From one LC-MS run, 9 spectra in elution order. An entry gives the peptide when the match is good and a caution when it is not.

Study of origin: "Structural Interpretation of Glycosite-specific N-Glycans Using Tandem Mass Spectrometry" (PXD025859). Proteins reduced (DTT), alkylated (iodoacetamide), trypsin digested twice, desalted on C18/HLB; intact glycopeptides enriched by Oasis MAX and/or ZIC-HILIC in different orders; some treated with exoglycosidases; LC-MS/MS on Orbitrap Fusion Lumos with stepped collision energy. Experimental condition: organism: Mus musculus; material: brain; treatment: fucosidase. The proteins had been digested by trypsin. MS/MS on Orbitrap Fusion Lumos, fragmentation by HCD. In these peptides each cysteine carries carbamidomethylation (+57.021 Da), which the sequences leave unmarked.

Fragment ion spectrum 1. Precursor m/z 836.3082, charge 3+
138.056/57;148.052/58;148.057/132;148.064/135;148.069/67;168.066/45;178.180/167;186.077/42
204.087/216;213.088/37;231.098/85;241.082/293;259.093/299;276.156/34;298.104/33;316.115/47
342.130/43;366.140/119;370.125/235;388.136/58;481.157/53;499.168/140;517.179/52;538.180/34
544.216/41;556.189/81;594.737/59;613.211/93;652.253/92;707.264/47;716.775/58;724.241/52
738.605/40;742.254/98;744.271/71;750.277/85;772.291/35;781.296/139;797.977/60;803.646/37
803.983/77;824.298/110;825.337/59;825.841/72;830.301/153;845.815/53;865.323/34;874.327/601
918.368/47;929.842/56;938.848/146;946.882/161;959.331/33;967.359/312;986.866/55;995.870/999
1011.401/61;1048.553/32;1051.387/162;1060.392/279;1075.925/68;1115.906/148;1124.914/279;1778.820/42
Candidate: EEEEGGEGEEEDTKES(ph)EEEEK (confidence 0.90)
Elemental formula: C94H144N23O55P | Theoretical neutral mass: 2505.8916 Da | Residues the ladder does not order: E15-E19, E20-K21
Fragment matches: 276.156 = y2, 959.331 = y7, 544.216 = y8(2+), 594.737 = y9(2+), 652.253 = y10(2+), 716.775 = y11(2+), 781.296 = y12(2+), 845.815 = y13(2+), 874.327 = y14(2+), 938.848 = y15(2+), 967.359 = y16(2+), 995.870 = y17(2+), 1060.392 = y18(2+), 707.264 = y18(3+), 1124.914 = y19(2+), 750.277 = y19(3+), 259.093 = b2, 388.136 = b3, 517.179 = b4, 772.291 = y12-18(2+), 825.337 = y14-98(2+), 865.323 = y14-18(2+), 929.842 = y15-18(2+), 918.368 = y16-98(2+), 946.882 = y17-98(2+), 986.866 = y17-18(2+), 1011.401 = y18-98(2+), 1051.387 = y18-18(2+), 1075.925 = y19-98(2+), 1115.906 = y19-18(2+), 241.082 = b2-18, 370.125 = b3-18, 499.168 = b4-18, 556.189 = b5-18, 613.211 = b6-18, 742.254 = b7-18, 231.098 = a2, 803.646 = precursor-98(3+), 830.301 = precursor-18(3+), 298.104 = internal-EEG-18, 316.115 = internal-EEG, 803.983 = precursor-98(3+) iso1, 825.841 = y14-98(2+) iso1

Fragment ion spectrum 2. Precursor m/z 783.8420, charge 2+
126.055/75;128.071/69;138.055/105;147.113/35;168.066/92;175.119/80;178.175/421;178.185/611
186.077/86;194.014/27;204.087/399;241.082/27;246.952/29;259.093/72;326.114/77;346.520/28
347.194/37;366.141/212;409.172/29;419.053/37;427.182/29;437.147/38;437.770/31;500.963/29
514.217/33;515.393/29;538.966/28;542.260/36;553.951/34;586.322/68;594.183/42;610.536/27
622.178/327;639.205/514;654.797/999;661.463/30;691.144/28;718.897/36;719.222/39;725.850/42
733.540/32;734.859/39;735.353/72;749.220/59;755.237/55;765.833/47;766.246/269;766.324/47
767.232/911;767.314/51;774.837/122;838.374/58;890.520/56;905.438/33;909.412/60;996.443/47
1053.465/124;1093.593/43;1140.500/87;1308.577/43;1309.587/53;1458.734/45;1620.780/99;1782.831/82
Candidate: EEPASGSAAT(ph)PAAAEK (confidence 0.90)
Elemental formula: C61H100N17O29P | Theoretical neutral mass: 1565.6610 Da | Residues the ladder does not order: P3-A4, A9-T10, P11-A13, A14-E15
Fragment matches: 147.113 = y1, 347.194 = y3, 586.322 = y6, 838.374 = y8, 909.412 = y9, 996.443 = y10, 1053.465 = y11, 1140.500 = y12, 1308.577 = y14, 654.797 = y14(2+), 259.093 = b2, 427.182 = b4, 514.217 = b5, 241.082 = b2-18, 409.172 = b4-18, 734.859 = precursor-98(2+), 774.837 = precursor-18(2+), 1309.587 = y14 iso1

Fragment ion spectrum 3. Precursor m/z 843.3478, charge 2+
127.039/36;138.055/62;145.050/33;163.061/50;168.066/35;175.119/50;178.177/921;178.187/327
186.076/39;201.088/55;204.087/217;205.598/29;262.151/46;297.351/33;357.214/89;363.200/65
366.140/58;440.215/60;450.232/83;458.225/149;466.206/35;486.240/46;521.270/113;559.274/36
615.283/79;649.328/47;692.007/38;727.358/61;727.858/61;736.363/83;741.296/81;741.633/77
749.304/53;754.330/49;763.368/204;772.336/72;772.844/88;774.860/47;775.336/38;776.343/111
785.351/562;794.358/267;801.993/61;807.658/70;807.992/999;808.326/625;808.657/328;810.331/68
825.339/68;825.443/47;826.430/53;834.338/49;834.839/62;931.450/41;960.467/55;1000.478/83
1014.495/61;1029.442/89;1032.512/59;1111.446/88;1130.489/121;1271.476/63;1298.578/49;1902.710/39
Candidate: TSTS(ph)VTS(ph)VNQASTSR (confidence 0.95)
Elemental formula: C59H106N20O33P2 | Theoretical neutral mass: 1684.6706 Da | Residues the ladder does not order: T1-S2, T3-S4, S7-V8
Fragment matches: 175.119 = y1, 262.151 = y2, 363.200 = y3, 450.232 = y4, 521.270 = y5, 649.328 = y6, 763.368 = y7, 1029.442 = y9, 1130.489 = y10, 615.283 = y11(2+), 749.304 = y13(2+), 1032.512 = y10-98, 1298.578 = y12-98, 458.225 = b5-98, 559.274 = b6-98, 825.339 = b8-98, 794.358 = precursor-98(2+), 834.338 = precursor-18(2+), 834.839 = precursor-18(2+) iso1

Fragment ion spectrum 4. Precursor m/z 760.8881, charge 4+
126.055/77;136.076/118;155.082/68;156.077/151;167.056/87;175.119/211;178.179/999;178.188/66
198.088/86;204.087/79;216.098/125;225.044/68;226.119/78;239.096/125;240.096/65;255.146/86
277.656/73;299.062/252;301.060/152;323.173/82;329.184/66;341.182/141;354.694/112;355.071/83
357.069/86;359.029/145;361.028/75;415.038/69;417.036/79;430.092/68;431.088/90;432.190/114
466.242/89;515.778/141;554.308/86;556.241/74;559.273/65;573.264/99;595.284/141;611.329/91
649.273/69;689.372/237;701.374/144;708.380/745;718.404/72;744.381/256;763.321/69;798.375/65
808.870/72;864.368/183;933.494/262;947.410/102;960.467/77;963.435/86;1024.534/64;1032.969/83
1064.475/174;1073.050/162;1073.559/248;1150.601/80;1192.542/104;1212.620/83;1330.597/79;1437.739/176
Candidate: QTSQQPAGPPAQ(deam)QRPPPQGGPPQPGPGPQR via the M+1 peak (confidence 0.45) / QTSQQPAGPPAQQ(deam)RPPPQGGPPQPGPGPQR via the M+1 peak (confidence 0.45)
Fragment matches (top candidate): 175.119 = y1, 554.308 = y5, 277.656 = y5(2+), 611.329 = y6, 708.380 = y7, 354.694 = y7(2+), 933.494 = y9, 515.778 = y10(2+), 1024.534 = y20(2+), 1073.050 = y21(2+), 573.264 = b5, 798.375 = b8, 556.241 = b5-17, 226.119 = internal-PAG, 323.173 = internal-PPQ, 1073.559 = y21(2+) iso1

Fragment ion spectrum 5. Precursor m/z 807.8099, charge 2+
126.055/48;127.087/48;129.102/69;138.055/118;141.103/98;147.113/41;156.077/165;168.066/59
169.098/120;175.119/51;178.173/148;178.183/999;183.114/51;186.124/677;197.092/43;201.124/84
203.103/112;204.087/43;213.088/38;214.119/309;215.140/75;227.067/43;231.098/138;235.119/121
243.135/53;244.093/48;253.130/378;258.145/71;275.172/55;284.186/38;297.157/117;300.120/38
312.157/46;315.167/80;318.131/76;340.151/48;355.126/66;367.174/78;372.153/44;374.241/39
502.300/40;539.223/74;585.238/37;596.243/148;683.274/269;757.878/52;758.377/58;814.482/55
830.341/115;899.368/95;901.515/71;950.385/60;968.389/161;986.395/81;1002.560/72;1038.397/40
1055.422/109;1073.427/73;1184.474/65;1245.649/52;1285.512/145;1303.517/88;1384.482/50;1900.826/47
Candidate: NVTESSS(ph)FSGGDNPH (confidence 0.50) / NVTESS(ph)SFSGGDNPH (confidence 0.30) / NVTES(ph)SSFSGGDNPH (confidence 0.20)
Fragment matches (top candidate): 156.077 = y1, 253.130 = y2, 367.174 = y3, 539.223 = y5, 596.243 = y6, 683.274 = y7, 830.341 = y8, 214.119 = b2, 315.167 = b3, 235.119 = y2-18, 899.368 = y9-98, 986.395 = y10-98, 1073.427 = y11-98, 1303.517 = y13-98, 1384.482 = y13-17, 197.092 = b2-17, 297.157 = b3-18, 186.124 = a2, 183.114 = internal-VT-18, 201.124 = internal-VT, 203.103 = internal-TE-28, 213.088 = internal-TE-18, 231.098 = internal-TE, 300.120 = internal-TES-18, 318.131 = internal-TES

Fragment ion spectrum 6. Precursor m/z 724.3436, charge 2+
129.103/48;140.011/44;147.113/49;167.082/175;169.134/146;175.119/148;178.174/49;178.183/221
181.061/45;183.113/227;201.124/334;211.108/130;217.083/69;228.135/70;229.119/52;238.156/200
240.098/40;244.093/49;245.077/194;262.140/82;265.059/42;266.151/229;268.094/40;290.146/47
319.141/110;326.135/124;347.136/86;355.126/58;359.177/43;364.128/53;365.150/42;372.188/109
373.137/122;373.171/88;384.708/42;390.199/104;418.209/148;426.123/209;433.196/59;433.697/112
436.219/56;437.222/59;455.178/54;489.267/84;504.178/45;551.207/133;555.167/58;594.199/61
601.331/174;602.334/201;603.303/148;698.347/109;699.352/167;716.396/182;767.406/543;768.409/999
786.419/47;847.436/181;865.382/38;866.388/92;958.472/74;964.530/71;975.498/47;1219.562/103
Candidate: EVDEQMLNVQN(deam)K (confidence 0.98)
Elemental formula: C59H98N16O24S | Theoretical neutral mass: 1446.6661 Da | Residues the ladder does not order: E1-V2, D3-E4, L7-N8
Fragment matches: 147.113 = y1, 262.140 = y2, 390.199 = y3, 489.267 = y4, 716.396 = y6, 847.436 = y7, 975.498 = y8, 1219.562 = y10, 229.119 = b2, 129.103 = y1-18, 372.188 = y3-18, 373.171 = y3-17, 958.472 = y8-17, 211.108 = b2-18, 326.135 = b3-18, 455.178 = b4-18, 201.124 = a2, 355.126 = internal-DEQ-18, 359.177 = internal-MLN, 373.137 = internal-DEQ, 504.178 = internal-DEQM

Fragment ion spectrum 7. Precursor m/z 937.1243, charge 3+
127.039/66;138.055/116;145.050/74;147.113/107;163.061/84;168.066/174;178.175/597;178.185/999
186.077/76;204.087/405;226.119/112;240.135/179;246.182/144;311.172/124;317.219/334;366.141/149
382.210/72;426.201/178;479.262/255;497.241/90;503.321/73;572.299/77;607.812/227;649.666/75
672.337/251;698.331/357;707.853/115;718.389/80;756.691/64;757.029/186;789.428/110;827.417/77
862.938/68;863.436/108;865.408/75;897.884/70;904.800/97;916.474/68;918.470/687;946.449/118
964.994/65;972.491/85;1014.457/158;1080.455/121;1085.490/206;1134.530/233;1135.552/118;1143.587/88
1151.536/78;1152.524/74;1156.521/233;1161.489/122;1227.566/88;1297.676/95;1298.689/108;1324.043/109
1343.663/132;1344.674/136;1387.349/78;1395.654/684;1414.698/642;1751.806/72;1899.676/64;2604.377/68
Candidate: APAPAAPAAAEPQAEAPAAAASS(ph)EQSVAVK (confidence 0.65) / APAPAAPAAAEPQAEAPAAAAS(ph)SEQSVAVK (confidence 0.25)
Fragment matches (top candidate): 147.113 = y1, 246.182 = y2, 317.219 = y3, 503.321 = y5, 1014.457 = y9, 1085.490 = y10, 1156.521 = y11, 1227.566 = y12, 1395.654 = y14, 698.331 = y14(2+), 946.449 = y19(2+), 240.135 = b3, 479.262 = b6, 718.389 = b9, 789.428 = b10, 918.470 = b11, 1143.587 = b13, 1343.663 = b15, 1414.698 = b16, 916.474 = y9-98, 1297.676 = y14-98, 226.119 = internal-PQ, 311.172 = internal-APAA, 382.210 = internal-PAAAA, 426.201 = internal-AEPQ, 1298.689 = y14-98 iso1, 1344.674 = b15 iso1

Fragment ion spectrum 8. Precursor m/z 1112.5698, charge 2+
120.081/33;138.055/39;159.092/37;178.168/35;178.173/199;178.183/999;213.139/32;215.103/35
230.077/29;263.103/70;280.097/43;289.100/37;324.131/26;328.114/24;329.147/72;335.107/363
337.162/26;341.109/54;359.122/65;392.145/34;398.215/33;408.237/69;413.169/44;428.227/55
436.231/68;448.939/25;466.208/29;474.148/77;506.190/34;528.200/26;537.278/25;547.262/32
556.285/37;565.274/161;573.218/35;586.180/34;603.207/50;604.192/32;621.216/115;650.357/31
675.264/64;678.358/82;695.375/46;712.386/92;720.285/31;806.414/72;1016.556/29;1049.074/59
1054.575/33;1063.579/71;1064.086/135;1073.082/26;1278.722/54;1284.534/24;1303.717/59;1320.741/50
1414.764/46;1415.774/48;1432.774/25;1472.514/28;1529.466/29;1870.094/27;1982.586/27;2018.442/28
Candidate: VAAGHELQPLAIVDQRPS(ph)SR (confidence 0.50) / VAAGHELQPLAIVDQRPSS(ph)R (confidence 0.40)
Fragment matches (top candidate): 436.231 = b5, 565.274 = b6, 678.358 = b7, 806.414 = b8, 1016.556 = b10, 1414.764 = b14, 428.227 = y4-98, 712.386 = y6-98, 1320.741 = y12-98, 547.262 = b6-18, 408.237 = a5, 537.278 = a6, 1063.579 = precursor-98(2+), 1064.086 = precursor-98(2+) iso1, 1415.774 = b14 iso1

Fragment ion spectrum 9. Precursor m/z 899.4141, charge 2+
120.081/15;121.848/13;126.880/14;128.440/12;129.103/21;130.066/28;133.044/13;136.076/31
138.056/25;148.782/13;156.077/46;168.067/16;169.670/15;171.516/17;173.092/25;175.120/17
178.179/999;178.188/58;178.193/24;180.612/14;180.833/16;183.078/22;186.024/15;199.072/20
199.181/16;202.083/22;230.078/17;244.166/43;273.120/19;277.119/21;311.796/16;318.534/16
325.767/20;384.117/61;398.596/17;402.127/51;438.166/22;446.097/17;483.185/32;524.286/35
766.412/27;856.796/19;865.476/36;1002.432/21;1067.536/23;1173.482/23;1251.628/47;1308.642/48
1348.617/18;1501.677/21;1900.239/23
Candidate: NSAGCGPSSDVIETFTR (confidence 0.90)
Elemental formula: C73H116N22O29S | Theoretical neutral mass: 1796.7999 Da | Residues the ladder does not order: N1-S2, G4-C5, P7-S8, S9-D10, I12-E13, T14-T16
Fragment matches: 175.120 = y1, 524.286 = y4, 766.412 = y6, 865.476 = y7, 1067.536 = y9, 1251.628 = y11, 1308.642 = y12, 202.083 = b2, 273.120 = b3, 120.081 = immonium F, 133.044 = immonium C(cam)